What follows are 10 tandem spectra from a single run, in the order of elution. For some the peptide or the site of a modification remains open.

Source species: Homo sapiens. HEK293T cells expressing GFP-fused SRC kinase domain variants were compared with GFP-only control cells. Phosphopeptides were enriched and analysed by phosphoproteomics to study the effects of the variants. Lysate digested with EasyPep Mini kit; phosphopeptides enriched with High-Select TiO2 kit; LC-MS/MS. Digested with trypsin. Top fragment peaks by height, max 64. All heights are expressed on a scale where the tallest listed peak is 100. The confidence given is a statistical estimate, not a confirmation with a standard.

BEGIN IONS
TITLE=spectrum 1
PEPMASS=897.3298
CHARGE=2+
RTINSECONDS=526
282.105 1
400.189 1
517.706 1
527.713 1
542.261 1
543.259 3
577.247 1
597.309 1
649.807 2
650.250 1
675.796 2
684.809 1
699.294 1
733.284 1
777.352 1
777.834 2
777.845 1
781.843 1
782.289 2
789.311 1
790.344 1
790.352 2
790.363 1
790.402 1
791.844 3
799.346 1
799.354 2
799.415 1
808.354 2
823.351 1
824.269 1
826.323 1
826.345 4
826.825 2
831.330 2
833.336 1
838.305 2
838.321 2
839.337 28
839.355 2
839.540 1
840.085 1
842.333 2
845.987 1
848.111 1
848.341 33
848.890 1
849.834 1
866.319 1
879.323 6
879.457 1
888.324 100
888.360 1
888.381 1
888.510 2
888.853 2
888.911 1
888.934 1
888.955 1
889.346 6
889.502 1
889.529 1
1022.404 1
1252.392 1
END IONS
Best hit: ETS(ph)VSKEDT(ph)DHEEK
P(correct): 65%
Not ruled out: ETS(ph)VS(ph)KEDTDHEEK (10%); ETSVS(ph)KEDT(ph)DHEEK (10%)
Positional isomers that this scan does not fully resolve.
Neutral mass: 1792.645 Da
Fragment matches (first sequence): 542.261 (y4) | 838.305 (y6) | 782.289 (y12^2) | 1252.392 (b10) | 824.269 (b13^2) | 649.807 (y11-H3PO4^2) | 733.284 (y12-H3PO4^2) | 848.341 (p-H3PO4^2) | 888.324 (p-H2O^2)

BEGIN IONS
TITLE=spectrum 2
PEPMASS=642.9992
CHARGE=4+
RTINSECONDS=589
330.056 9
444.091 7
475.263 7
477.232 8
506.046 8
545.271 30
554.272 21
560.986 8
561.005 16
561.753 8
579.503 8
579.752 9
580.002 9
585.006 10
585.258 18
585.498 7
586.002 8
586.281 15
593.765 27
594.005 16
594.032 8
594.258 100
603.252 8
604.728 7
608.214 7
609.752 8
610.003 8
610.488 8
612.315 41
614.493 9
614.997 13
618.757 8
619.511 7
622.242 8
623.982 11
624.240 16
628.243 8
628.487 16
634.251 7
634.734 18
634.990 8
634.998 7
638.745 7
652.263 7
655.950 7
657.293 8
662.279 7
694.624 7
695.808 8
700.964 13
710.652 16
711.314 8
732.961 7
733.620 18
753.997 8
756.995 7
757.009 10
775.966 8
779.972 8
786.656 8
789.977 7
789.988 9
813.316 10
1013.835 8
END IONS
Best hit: NEEDEGHS(ph)NSS(ph)PRHSEAATAQR
P(correct): 60%
Not ruled out: NEEDEGHSNS(ph)S(ph)PRHSEAATAQR (25%)
Positional isomers that this scan does not fully resolve.
Neutral mass: 2567.968 Da
Fragment matches (first sequence): 475.263 (y4) | 612.315 (y11^2) | 695.808 (y12^2) | 694.624 (y18^3) | 732.961 (y19^3) | 775.966 (y20^3) | 614.493 (y21^4) | 477.232 (y9-NH3^2) | 638.745 (p-NH3^4)

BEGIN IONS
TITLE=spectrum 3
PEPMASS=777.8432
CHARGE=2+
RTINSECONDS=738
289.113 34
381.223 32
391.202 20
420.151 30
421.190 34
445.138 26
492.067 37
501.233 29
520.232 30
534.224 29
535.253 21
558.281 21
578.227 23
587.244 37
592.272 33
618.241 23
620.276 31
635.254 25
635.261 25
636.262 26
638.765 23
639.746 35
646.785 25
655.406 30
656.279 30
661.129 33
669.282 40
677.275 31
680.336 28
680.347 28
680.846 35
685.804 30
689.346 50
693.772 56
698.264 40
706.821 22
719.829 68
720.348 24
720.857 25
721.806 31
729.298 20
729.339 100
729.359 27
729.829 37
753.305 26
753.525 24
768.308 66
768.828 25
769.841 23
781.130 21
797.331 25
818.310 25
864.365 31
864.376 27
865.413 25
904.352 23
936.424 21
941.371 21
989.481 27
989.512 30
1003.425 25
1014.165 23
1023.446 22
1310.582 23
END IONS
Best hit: SRSSSSSNASGNGGDGK
P(correct): 60%
Neutral mass: 1553.672 Da
Fragment matches: 656.279 (y15^2) | 592.272 (b6) | 864.376 (b9) | 587.244 (y7-NH3) | 768.828 (p-H2O^2)

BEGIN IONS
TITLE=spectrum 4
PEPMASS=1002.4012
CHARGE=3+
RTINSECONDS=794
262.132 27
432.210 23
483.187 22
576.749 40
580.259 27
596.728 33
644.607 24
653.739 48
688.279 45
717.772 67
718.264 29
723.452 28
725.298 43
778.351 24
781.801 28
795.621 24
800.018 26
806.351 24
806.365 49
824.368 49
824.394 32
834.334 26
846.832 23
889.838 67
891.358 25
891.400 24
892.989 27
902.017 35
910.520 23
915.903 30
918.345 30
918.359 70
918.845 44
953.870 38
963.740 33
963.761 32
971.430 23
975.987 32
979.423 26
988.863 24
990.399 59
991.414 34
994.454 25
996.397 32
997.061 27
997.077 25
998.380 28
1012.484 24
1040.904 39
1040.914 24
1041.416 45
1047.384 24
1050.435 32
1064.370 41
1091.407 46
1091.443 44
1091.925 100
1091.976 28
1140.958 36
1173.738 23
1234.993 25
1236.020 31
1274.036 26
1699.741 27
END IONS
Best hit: SSSTSSSTVTSSAGSEQQNQSSSGSES(ph)TDK
P(correct): 55%
Not ruled out: SSSTSSSTVTSSAGSEQQNQSSSGSEST(ph)DK (15%); SSSTSSSTVTSSAGSEQQNQSSSGS(ph)ESTDK (5%); SSSTSSSTVTSSAGSEQQNQSSS(ph)GSESTDK (5%)
Positional isomers that this scan does not fully resolve.
Neutral mass: 3004.182 Da
Fragment matches (first sequence): 1064.370 (y10) | 596.728 (y11^2) | 653.739 (y12^2) | 717.772 (y13^2) | 781.801 (y14^2) | 889.838 (y16^2) | 918.345 (y17^2) | 953.870 (y18^2) | 1040.904 (y20^2) | 1091.407 (y21^2) | 1140.958 (y22^2) | 1234.993 (y24^2) | 725.298 (b8) | 824.368 (b9) | 1699.741 (b18) | 432.210 (y4-H3PO4) | 988.863 (y19-NH3^2) | 1091.976 (y22-H3PO4^2) | 806.351 (b9-H2O) | 996.397 (p-H2O^3) | 918.845 (y17^2+i)

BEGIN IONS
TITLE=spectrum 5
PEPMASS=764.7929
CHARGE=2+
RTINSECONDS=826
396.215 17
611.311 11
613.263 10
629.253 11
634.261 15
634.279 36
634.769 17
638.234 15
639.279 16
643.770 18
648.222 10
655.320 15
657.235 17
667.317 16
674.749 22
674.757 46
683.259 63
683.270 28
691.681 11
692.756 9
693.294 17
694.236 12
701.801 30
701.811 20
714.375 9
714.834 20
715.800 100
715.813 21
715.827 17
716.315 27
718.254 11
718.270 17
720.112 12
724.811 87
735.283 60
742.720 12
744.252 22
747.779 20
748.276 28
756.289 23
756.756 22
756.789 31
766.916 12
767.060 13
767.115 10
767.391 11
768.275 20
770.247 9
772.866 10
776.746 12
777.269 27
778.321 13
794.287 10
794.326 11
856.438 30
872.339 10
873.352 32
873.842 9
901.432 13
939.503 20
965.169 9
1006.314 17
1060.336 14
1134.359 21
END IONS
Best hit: GAY(ph)REHPYGRY(ph)
P(correct): 80%
Not ruled out: GAY(ph)REHPY(ph)GRY (10%)
Positional isomers that this scan does not fully resolve.
Neutral mass: 1527.571 Da
Fragment matches (first sequence): 638.234 (y4) | 735.283 (y5) | 872.339 (y6) | 657.235 (b5) | 794.287 (b6) | 634.279 (b10^2) | 718.254 (y5-NH3) | 777.269 (b6-NH3) | 873.352 (b7-H2O) | 715.800 (p-H3PO4^2) | 756.289 (p-NH3^2) | 756.789 (p-NH3^2+i)

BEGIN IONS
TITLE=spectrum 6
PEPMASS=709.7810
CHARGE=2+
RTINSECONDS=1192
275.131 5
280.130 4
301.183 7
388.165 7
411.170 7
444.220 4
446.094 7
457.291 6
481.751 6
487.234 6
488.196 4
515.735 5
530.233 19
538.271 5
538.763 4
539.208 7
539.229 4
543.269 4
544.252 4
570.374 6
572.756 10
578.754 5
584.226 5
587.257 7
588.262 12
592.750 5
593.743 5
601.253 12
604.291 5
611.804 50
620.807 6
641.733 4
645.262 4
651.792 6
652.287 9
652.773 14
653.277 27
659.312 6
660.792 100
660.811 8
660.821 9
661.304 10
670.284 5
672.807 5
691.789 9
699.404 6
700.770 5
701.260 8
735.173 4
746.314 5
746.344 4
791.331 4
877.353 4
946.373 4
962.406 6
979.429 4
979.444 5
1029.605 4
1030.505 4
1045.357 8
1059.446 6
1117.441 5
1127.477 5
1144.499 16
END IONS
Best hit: FNIS(ph)SHNQS(ph)PK
P(correct): 90%
Not ruled out: FNISS(ph)HNQS(ph)PK (5%)
Positional isomers that this scan does not fully resolve.
PTMs: phosphorylation on S4 and phosphorylation on S9
Calculated mass: 1417.5429 Da
Backbone bonds with an ion: 4 of 10
Neutral mass: 1417.547 Da
Stretches of unproven order: F1-S4, S5-H6, S9-K11
Fragment matches (first sequence): 411.170 (y3) | 539.229 (y4) | 653.277 (y5) | 877.353 (y7) | 946.373 (y8-H3PO4) | 1059.446 (y9-H3PO4) | 530.233 (y9-H3PO4^2) | 587.257 (y10-H3PO4^2) | 444.220 (b4-H3PO4) | 539.208 (b9-H3PO4^2) | 660.792 (p-H3PO4^2) | 700.770 (p-H2O^2) | 701.260 (p-NH3^2)

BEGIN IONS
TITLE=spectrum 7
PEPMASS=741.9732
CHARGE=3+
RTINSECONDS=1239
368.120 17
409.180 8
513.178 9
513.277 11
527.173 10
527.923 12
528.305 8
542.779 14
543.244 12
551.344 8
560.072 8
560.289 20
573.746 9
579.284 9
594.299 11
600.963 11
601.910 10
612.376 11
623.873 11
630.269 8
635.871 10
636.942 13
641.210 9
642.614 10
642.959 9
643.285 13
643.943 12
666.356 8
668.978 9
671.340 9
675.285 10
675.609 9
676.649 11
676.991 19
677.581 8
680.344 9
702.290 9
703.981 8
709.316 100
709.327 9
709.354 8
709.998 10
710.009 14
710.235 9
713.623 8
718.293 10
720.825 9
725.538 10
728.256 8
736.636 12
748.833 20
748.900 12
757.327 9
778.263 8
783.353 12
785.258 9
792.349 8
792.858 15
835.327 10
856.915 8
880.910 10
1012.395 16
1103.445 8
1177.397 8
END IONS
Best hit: SLS(ph)SGESGPGSPTHSHSLS(ph)PR
P(correct): 15%
Not ruled out: SLS(ph)SGESGPGS(ph)PTHSHSLSPR (10%); SLS(ph)SGESGPGSPTHS(ph)HSLSPR (10%); SLS(ph)SGESGPGSPTHSHS(ph)LSPR (10%)
Positional isomers that this scan does not fully resolve.
Neutral mass: 2222.898 Da
Fragment matches (first sequence): 643.285 (y11^2) | 748.833 (y14^2) | 792.349 (y15^2) | 1012.395 (y19^2) | 368.120 (b3) | 641.210 (b6) | 594.299 (y11-H3PO4^2) | 671.340 (y13-H3PO4^2) | 543.244 (b6-H3PO4) | 630.269 (b7-H3PO4) | 710.235 (b7-H2O) | 709.316 (p-H3PO4^3)

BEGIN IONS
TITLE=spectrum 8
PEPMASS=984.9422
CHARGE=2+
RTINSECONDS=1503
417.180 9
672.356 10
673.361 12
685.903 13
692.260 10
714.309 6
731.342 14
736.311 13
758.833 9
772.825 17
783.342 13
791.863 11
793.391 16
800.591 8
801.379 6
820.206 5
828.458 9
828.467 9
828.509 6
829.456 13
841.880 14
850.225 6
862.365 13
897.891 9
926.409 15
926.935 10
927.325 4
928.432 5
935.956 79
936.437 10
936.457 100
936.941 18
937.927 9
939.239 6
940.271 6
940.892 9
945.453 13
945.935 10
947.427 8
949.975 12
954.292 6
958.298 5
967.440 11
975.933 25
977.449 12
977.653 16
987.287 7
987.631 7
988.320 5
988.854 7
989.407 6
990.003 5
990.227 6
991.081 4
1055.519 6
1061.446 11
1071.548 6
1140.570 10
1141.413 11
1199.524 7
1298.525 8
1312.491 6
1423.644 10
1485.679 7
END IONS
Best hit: VGMVETNS(ph)QDRPVDDVK
P(correct): 85%
PTMs: phosphorylation on S8
Calculated mass: 1967.8660 Da
Backbone bonds with an ion: 5 of 16
Neutral mass: 1967.870 Da
Stretches of unproven order: V1-N7, Q9-D10, P12-D15, V16-K17
Fragment matches: 672.356 (y6) | 828.458 (y7) | 1071.548 (y9) | 731.342 (b7) | 1141.413 (b10) | 862.365 (b15^2) | 1140.570 (y10-H3PO4) | 897.891 (y15-H2O^2) | 926.409 (y16-H2O^2) | 714.309 (b7-NH3) | 928.432 (b9-H3PO4) | 935.956 (p-H3PO4^2) | 975.933 (p-H2O^2) | 417.180 (GMVE internal) | 936.457 (p-H3PO4^2+i)

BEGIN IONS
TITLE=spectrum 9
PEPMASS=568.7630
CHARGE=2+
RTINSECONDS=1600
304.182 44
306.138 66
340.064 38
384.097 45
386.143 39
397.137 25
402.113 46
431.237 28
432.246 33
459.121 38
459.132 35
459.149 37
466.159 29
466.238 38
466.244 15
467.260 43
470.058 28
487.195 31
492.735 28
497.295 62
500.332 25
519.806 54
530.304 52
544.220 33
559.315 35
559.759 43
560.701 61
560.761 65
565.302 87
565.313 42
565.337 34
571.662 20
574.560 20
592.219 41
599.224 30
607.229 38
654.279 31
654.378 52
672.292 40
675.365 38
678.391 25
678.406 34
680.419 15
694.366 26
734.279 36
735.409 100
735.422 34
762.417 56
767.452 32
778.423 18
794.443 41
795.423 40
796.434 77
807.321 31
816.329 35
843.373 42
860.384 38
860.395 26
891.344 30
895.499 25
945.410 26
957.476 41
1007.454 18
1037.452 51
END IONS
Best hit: GTY(ph)GIVYAGR
P(correct): 90%
PTMs: phosphorylation on Y3
Calculated mass: 1135.5063 Da
Backbone bonds with an ion: 4 of 9
Neutral mass: 1135.511 Da
Stretches of unproven order: G1-Y3, Y7-R10
Fragment matches: 466.238 (y4) | 565.313 (y5) | 678.391 (y6) | 735.409 (y7) | 402.113 (b3) | 459.132 (b4) | 384.097 (b3-H2O) | 816.329 (b7-H2O) | 559.759 (p-H2O^2)

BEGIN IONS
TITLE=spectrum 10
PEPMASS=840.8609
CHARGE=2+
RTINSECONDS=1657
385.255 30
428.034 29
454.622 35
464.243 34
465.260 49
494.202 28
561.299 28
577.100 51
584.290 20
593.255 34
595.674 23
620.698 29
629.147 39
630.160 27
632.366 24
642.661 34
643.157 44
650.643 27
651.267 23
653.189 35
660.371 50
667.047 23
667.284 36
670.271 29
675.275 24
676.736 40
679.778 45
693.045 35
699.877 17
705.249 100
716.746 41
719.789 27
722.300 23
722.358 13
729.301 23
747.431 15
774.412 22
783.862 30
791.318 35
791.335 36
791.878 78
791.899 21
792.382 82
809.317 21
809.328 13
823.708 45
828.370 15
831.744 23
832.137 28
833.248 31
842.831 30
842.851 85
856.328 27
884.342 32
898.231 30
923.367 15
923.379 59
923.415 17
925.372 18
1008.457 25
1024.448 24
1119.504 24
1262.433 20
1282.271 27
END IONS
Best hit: (pyro)-QIVGT(ph)PVNSEDSDTR
P(correct): 90%
PTMs: cyclisation to pyroglutamate on the N-terminus and phosphorylation on T5
Calculated mass: 1679.7040 Da
Backbone bonds with an ion: 5 of 14
Neutral mass: 1679.707 Da
Stretches of unproven order: Q1-T5, P6-V7, D11-R15
Fragment matches: 593.255 (y5) | 722.300 (y6) | 809.328 (y7) | 923.367 (y8) | 1119.504 (y10) | 791.318 (y7-H2O) | 670.271 (y12-H2O^2) | 719.789 (y13-H2O^2) | 464.243 (b5-H3PO4) | 561.299 (b6-H3PO4) | 660.371 (b7-H3PO4) | 774.412 (b8-H3PO4) | 791.878 (p-H3PO4^2) | 792.382 (p-H3PO4^2+i)